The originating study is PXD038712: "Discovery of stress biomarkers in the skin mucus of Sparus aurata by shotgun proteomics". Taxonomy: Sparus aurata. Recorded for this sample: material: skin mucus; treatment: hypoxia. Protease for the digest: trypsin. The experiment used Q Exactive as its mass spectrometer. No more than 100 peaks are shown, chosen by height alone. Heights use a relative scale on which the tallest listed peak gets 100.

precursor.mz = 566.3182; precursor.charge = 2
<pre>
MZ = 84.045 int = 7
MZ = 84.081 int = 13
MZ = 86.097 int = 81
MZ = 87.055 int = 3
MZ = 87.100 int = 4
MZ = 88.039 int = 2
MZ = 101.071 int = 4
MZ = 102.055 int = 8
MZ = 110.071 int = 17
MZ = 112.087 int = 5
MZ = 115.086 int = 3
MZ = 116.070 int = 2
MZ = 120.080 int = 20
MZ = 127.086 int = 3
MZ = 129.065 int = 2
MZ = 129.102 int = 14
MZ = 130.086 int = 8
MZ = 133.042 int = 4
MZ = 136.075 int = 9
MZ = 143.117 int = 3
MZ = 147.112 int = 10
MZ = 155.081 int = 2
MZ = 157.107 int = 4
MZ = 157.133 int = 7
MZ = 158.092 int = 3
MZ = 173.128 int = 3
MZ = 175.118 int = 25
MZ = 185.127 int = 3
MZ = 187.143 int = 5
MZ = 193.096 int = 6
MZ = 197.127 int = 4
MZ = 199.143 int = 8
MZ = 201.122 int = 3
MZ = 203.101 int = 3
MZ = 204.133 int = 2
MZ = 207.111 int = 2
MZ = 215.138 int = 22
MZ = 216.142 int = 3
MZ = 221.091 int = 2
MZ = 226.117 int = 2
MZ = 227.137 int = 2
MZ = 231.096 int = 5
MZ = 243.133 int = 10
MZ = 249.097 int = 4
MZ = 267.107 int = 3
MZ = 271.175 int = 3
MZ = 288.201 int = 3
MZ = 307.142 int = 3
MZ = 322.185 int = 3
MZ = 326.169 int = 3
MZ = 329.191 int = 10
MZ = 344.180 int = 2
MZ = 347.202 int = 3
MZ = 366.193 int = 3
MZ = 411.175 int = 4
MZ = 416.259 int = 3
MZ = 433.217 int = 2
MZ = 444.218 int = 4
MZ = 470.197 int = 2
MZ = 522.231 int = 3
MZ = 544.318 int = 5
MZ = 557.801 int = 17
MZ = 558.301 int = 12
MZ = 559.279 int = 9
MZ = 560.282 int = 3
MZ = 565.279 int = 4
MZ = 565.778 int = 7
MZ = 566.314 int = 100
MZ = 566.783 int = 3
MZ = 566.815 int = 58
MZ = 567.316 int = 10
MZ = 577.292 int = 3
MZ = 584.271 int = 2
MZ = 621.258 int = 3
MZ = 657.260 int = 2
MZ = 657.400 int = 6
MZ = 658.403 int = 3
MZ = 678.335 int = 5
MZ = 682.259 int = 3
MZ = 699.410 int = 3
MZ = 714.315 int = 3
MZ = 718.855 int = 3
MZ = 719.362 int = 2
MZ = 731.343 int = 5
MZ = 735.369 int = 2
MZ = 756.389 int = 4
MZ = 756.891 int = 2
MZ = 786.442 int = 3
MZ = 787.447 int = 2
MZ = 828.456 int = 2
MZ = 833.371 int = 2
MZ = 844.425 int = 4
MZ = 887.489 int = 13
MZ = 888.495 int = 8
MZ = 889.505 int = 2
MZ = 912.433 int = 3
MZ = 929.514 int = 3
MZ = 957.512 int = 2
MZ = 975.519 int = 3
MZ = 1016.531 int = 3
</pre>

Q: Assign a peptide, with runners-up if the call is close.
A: RFESPNILR
How sure: 99%

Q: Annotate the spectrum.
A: 175.118 = y1, 288.201 = y2, 699.410 = y6, 828.456 = y7, 975.519 = y8, 433.217 = b3, 731.343 = b6, 844.425 = b7, 957.512 = b8, 157.107 = y1-H2O, 158.092 = y1-NH3, 271.175 = y2-NH3, 714.315 = b6-NH3, 929.514 = a8, 557.801 = precursor-NH3++, 566.314 = precursor++, 84.045 = immonium E-H2O, 86.097 = immonium L/I, 87.055 = immonium N, 102.055 = immonium E, 112.087 = immonium R-NH3, 120.080 = immonium F, 87.100 = immonium L/I iso1, 558.301 = precursor-NH3++ iso1, 566.815 = precursor++ iso1, 567.316 = precursor++ iso2

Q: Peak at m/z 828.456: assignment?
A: The ion observed at m/z 828.456 is y7. It represents the last 7 residues (ESPNILR), charge 1+.

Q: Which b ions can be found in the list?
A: b3, b6, b7 and b8.

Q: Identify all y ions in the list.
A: y1, y2, y6, y7 and y8.

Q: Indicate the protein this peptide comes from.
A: Mixed lineage kinase domain like pseudokinase (MLKL, A0A671U2W2), residues 250 to 258.